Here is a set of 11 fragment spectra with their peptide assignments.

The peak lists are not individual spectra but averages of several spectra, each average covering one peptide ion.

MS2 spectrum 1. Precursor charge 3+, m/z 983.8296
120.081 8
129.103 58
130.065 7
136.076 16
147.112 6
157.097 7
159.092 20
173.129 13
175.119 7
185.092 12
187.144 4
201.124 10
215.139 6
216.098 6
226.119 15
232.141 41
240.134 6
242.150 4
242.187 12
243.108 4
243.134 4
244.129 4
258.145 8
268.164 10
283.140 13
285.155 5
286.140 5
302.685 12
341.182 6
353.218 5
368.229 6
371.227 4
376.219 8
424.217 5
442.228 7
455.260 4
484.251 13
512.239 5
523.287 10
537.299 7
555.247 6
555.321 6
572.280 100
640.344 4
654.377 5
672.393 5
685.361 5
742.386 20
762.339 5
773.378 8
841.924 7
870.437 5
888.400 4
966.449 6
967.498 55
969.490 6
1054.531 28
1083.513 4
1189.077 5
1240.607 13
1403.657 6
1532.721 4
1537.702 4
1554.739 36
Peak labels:
175.119,y1 +R
232.141,y2 +G
572.280,y5 +PQD
685.361,y6 +I
742.386,y7 +G
870.437,y8 +Q
967.498,y9 +P
484.251,y9^2+
1054.531,y10 +S
1240.607,y11 +W
1403.657,y12 +Y
1532.721,y13 +E
1189.077,y21^2+
157.097,b2 +GV
258.145,b3 +T
672.393,b7
555.247,y5-NH3
240.134,b3-H2O
341.182,b4-H2O
442.228,b5-H2O
555.321,b6-H2O
654.377,b7-H2O
129.103,a2
173.129,internal-VT-CO
185.092,internal-SP
187.144,internal-TL-CO
201.124,internal-VT
215.139,internal-TL
226.119,internal-PQ
243.108,internal-GNA
244.129,internal-DK
268.164,internal-GIP
283.140,internal-PQG
285.155,internal-LGN
120.081,Imm-F
136.076,Imm-Y
159.092,Imm-W
Call: GVTTTLVLGNAFDKEYWSPQGIPQDGR - near certain, 99%

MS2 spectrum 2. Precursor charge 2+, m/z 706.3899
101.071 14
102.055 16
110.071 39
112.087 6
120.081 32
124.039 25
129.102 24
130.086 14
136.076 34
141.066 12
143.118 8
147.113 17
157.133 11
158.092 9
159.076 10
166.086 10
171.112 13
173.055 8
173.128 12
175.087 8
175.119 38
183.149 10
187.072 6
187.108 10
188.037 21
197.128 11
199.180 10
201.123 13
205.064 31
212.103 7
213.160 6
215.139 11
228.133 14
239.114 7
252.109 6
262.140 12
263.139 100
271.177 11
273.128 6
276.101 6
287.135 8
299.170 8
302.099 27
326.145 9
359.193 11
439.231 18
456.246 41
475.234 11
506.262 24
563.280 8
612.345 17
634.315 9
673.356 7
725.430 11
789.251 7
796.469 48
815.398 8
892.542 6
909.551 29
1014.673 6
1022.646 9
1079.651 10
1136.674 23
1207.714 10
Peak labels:
262.140,y3 +VGS
359.193,y4 +P
456.246,y5 +P
612.345,y6 +R
725.430,y7 +I
796.469,y8 +A
909.551,y9 +I
1022.646,y10 +L
1079.651,y11 +G
1136.674,y12 +G
1207.714,y13 +A
205.064,b2 +GM[Oxidation]
276.101,b3 +A
141.066,b2-CH4SO
212.103,b3-CH4SO
326.145,b5-CH4SO
439.231,b6-CH4SO
892.542,b10-CH4SO
228.133,internal-GGL
299.170,internal-AGGL
112.087,Imm-R-NH3
Call: GM[Oxidation]AGGLIAIRPPVGS - near certain, 99%

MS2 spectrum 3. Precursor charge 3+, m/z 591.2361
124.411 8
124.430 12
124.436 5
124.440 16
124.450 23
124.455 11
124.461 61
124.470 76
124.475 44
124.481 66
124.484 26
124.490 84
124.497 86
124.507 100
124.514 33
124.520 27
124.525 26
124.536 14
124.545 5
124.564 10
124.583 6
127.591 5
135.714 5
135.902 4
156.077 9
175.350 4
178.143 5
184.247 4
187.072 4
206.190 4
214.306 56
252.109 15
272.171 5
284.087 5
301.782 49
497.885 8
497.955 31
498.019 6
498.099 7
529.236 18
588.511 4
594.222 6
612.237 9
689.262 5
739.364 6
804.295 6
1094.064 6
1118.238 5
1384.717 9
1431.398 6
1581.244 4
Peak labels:
156.077,y1 +H
529.236,y5
689.262,y6 +C[Carbamidomethyl]
804.295,y7 +D
252.109,b2 +HN
612.237,b6
594.222,b6-H2O
Call: HNESGSLGGEDC[Carbamidomethyl]GSTQH - very likely, 90%

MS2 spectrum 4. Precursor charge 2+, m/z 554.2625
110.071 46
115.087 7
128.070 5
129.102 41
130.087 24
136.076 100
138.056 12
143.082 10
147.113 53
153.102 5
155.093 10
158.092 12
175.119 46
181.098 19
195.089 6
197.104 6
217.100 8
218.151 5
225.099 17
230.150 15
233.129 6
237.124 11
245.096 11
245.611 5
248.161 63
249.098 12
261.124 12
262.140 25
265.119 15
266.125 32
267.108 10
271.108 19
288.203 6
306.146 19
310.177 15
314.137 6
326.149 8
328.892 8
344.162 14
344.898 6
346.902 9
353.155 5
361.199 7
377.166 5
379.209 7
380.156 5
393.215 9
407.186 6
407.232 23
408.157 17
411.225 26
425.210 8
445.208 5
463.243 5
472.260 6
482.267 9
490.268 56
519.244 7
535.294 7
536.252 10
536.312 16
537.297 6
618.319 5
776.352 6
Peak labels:
147.113,y1 +K
262.140,y2 +D
377.166,y3 +D
519.244,y5 +AA
618.319,y6 +V
225.099,b2 +HS
129.102,y1-H2O
130.087,y1-NH3
197.104,a2
110.071,Imm-H
Call: HSHQVAADDK - near certain, 99%

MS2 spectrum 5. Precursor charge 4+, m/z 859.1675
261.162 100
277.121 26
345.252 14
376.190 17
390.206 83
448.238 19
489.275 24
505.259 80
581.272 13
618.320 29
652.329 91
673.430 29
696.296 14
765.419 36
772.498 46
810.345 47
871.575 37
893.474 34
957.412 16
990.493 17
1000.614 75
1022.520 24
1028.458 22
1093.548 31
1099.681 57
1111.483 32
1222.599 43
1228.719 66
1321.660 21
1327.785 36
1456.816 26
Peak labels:
448.238,y3 +C[Carbamidomethyl]LR
505.259,y4 +G
652.329,y5 +F
765.419,y6 +L
893.474,y7 +Q
1022.520,y8 +E
1093.548,y9 +A
1222.599,y10 +E
1321.660,y11 +V
581.272,b6
696.296,b7 +D
810.345,b8 +N
957.412,b9 +F
1028.458,b10 +A
1111.483,b11-H2O
261.162,internal-LF
Call: HAVSADDNFATLTQVVAADWVEAEQLFGC[Carbamidomethyl]LR - very likely, 90%

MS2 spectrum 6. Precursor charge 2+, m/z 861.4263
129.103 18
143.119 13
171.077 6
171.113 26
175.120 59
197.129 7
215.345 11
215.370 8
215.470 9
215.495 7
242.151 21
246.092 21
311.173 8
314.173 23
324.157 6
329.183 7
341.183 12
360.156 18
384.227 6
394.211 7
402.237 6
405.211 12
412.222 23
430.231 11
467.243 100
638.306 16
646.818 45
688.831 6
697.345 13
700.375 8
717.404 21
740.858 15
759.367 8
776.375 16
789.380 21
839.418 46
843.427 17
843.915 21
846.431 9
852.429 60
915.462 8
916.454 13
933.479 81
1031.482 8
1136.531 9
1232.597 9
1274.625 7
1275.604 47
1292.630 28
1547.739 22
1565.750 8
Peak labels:
175.120,y1 +R
405.211,y3 +TE
717.404,y6 +GVR
933.479,y8 +SE
467.243,y8^2+
1292.630,y11 +PFD
646.818,y11^2+
697.345,y12^2+ +T
740.858,y13^2+ +S
776.375,y14^2+ +A
171.113,b2 +GL
242.151,b3 +A
329.183,b4 +S
430.231,b5 +T
789.380,b8 +PFD
1547.739,b15
700.375,y6-NH3
915.462,y8-H2O
916.454,y8-NH3
1031.482,y9-NH3
1274.625,y11-H2O
1275.604,y11-NH3
638.306,y11-NH3^2+
688.831,y12-NH3^2+
311.173,b4-H2O
412.222,b5-H2O
143.119,a2
402.237,a5
852.429,prec-H2O^2+
360.156,internal-PFD
Call: GLASTPFDSEGVRTER - near certain, 99%

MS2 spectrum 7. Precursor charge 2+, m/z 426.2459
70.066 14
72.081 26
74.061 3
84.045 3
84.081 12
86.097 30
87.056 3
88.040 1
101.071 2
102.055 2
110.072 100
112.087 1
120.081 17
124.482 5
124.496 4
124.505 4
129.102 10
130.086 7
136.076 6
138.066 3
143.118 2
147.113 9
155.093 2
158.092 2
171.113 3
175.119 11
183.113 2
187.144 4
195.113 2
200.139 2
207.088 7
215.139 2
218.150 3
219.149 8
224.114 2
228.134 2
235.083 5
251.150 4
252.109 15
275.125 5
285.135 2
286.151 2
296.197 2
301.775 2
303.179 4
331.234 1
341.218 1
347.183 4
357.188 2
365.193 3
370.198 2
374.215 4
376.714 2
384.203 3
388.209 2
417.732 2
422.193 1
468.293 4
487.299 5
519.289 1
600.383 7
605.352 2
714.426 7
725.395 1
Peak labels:
175.119,y1 +R
303.179,y2 +Q
374.215,y3 +A
487.299,y4 +L
600.383,y5 +L
714.426,y6 +N
252.109,b2 +HN
365.193,b3 +L
158.092,y1-NH3
286.151,y2-NH3
357.188,y3-NH3
235.083,b2-NH3
347.183,b3-H2O
224.114,a2
417.732,prec-NH3^2+
200.139,internal-NL-CO
228.134,internal-NL
341.218,internal-NLL
84.045,Imm-Q-NH3
86.097,Imm-L/I
87.056,Imm-N
101.071,Imm-Q
110.072,Imm-H
112.087,Imm-R-NH3
Call: HNLLAQR - near certain, 99%

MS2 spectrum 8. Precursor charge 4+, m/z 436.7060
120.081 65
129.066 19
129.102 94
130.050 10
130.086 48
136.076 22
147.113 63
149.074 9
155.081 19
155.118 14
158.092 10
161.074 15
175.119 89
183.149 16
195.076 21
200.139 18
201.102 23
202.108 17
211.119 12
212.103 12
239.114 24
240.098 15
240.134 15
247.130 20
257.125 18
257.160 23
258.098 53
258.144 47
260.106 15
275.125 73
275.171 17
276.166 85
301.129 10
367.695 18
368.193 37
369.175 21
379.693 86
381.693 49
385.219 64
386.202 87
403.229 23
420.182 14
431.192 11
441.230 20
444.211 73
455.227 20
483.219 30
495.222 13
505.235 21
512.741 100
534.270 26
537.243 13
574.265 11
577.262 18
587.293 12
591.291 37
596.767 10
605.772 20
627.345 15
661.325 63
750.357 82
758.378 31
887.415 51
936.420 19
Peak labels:
147.113,y1 +K
275.171,y2 +Q
403.229,y3 +Q
534.270,y4 +M
591.291,y5 +G
275.125,b2 +HH
381.693,b6^2+
455.227,b7^2+ +F
512.741,b8^2+ +D
577.262,b9^2+ +E
605.772,b10^2+ +G
129.102,y1-H2O
130.086,y1-NH3
257.160,y2-H2O
258.144,y2-NH3
385.219,y3-H2O
386.202,y3-NH3
574.265,y5-NH3
420.182,b3-H2O
596.767,b10-H2O^2+
247.130,a2
431.192,internal-PAFD
120.081,Imm-F
136.076,Imm-Y
Call: HHYRPAFDEGMQQK - near certain, 99%

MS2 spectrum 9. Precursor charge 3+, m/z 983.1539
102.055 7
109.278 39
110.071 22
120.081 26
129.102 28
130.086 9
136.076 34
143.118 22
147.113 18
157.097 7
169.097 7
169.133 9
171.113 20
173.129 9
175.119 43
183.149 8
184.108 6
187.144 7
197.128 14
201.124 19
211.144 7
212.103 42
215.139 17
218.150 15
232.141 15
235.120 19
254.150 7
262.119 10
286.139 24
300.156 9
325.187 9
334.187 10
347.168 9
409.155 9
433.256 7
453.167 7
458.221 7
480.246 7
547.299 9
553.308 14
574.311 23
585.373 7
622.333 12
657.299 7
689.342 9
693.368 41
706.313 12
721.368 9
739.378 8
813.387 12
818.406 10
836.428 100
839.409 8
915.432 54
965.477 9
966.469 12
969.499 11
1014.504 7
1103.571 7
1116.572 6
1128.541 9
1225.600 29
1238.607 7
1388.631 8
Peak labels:
175.119,y1 +R
574.311,y4 +YVH
689.342,y5 +D
915.432,y7 +PE
458.221,y7^2+
1014.504,y8 +V
1128.541,y9 +N
1225.600,y10 +P
171.113,b2 +GL
286.139,b3 +D
657.299,b6 +IEE
1103.571,b10
143.118,a2
325.187,internal-LPN
334.187,internal-PHV
433.256,internal-PHVV
102.055,Imm-E
110.071,Imm-H
136.076,Imm-Y
Call: GLDIEELPHVVN[Deamidated]YELPNVPEDYVHR - near certain, 98%

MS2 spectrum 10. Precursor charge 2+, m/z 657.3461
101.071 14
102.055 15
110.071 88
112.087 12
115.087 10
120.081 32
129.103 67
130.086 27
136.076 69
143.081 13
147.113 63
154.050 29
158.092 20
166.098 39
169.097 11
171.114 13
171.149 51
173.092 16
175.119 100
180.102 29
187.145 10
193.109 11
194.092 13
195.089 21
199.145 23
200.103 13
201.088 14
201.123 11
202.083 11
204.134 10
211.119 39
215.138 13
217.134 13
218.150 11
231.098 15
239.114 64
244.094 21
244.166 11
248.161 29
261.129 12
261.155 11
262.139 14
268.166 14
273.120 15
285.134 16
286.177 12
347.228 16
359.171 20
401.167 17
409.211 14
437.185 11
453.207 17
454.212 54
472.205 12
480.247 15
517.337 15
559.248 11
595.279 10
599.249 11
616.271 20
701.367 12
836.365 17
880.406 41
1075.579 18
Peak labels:
147.113,y1 +K
248.161,y2 +T
347.228,y3 +V
517.337,y5 +GI
1075.579,y10
239.114,b2 +HT
129.103,y1-H2O
130.086,y1-NH3
836.365,b8-H2O
211.119,a2
359.171,internal-PFN
559.248,internal-PFNAE
616.271,internal-PFNAEG
102.055,Imm-E
110.071,Imm-H
120.081,Imm-F
Call: HTPFNAEGIVTK - very likely, 90%

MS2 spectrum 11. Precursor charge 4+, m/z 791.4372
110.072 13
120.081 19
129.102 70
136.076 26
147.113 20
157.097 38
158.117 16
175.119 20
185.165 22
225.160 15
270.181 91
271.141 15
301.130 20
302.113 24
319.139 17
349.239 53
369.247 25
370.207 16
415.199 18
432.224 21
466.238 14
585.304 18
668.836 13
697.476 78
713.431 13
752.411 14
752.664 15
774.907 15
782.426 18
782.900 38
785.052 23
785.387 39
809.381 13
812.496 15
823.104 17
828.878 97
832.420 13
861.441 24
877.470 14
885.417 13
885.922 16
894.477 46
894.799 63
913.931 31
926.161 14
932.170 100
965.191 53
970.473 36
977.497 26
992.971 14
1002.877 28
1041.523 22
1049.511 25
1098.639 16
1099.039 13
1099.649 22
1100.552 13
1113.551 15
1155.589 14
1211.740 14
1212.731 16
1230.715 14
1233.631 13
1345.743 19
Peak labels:
175.119,y1 +R
697.476,y6
349.239,y6^2+
812.496,y7 +D
1230.715,y11
1345.743,y12 +N[Deamidated]
877.470,y16^2+
823.104,y23^3+
861.441,y24^3+ +D
894.477,y25^3+ +V
932.170,y26^3+ +L
965.191,y27^3+ +V
1002.877,y28^3+ +L
752.411,y28^4+
157.097,b2 +GV
270.181,b3 +L
369.247,b4 +V
1233.631,b24^2+
1212.731,y11-H2O
129.102,a2
110.072,Imm-H
120.081,Imm-F
752.664,y28^4+ iso1
894.799,y25^3+ iso1
Call: GVLVLVDGVRQGTDTGHLN[Deamidated]GTFLDPALIKR - very likely, 90%

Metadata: Organism: Escherichia coli. Fragmentation was carried out by HCD.